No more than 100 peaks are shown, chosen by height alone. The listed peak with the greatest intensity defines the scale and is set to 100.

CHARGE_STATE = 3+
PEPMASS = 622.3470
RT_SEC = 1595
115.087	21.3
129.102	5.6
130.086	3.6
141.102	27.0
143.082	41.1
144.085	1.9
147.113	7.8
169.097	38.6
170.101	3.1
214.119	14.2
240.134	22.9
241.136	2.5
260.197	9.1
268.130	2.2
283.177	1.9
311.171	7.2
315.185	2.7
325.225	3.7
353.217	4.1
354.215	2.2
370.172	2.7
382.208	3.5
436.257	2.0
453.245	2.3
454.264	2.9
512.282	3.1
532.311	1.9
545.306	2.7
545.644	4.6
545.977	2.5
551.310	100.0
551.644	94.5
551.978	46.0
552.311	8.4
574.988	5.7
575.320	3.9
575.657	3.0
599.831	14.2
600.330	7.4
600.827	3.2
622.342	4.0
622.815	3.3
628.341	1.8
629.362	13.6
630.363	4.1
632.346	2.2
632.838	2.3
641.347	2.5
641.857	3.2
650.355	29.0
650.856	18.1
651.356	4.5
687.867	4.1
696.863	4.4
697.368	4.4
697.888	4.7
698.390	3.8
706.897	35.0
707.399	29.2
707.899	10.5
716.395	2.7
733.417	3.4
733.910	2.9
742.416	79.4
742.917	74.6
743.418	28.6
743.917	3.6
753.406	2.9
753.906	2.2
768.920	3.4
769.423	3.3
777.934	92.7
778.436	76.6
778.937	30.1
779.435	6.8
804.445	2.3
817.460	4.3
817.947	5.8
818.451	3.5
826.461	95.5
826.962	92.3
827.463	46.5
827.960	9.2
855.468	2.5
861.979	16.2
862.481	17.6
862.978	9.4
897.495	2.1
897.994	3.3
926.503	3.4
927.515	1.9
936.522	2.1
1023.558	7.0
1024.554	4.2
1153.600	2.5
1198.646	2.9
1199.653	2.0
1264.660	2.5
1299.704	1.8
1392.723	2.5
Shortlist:
  AAAPAALTPRGTASPGSQLK [0.99]
Chemical formula: C80H137N25O26; Calculated monoisotopic mass: 1864.0167 Da; Error: +1.3 ppm; Matched intensity: 84%; Cleavages seen: 14 of 19; Order taken from the database: R10-A13, G16-Q18
Matched peaks: 551.310: y11++; 826.461: y17++; 777.934: y16++; 826.962: y17++ 13C; 742.416: y15++; 778.436: y16++ 13C; 742.917: y15++ 13C; 827.463: y17++ 13C2; 143.082: b2; 169.097: AP internal; 706.897: y14++; 778.937: y16++ 13C2; 707.399: y14++ 13C; 650.355: y13++; 743.418: y15++ 13C2; 141.102: AP-CO internal; 240.134: AAP internal; 115.087: a2; 650.856: y13++ 13C; 862.481: y18++ 13C; 861.979: y18++; 214.119: b3; 599.831: y12++; 629.362: y6; 707.899: y14++ 13C2; 862.978: y18++ 13C2; 827.960: y17++ 13C3; 260.197: y2; 147.113: y1; 600.330: y12++ 13C; 311.171: b4; 779.435: y16++ 13C3; 817.947: y17-NH3++; 574.988: y18+++; 129.102: y1-H2O; 697.888: y14-H2O++; 651.356: y13++ 13C2; 817.460: y17-H2O++; 353.217: PAAL internal; 630.363: y6 13C; 575.320: y18+++ 13C; 698.390: y14-H2O++ 13C; 130.086: y1-NH3; 743.917: y15++ 13C3; 382.208: b5; 818.451: y17-NH3++ 13C; 733.417: y15-H2O++; 897.994: y19++ 13C; 600.827: y12++ 13C2; 170.101: AP internal 13C; 575.657: y18+++ 13C2; 733.910: y15-NH3++; 1198.646: y12; 454.264: PAALT internal; 315.185: y6++; 716.395: y7; 370.172: PGSQ internal; 241.136: AAP internal 13C; 641.347: y13-H2O++; 453.245: b6; 354.215: a5; 897.495: y19++; 1199.653: y12 13C; 532.311: y5; 144.085: b2 13C; 283.177: a4; 1299.704: y13

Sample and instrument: Sample details: run type: standard. Dissociation method: HCD. The sample consists of synthetic peptides.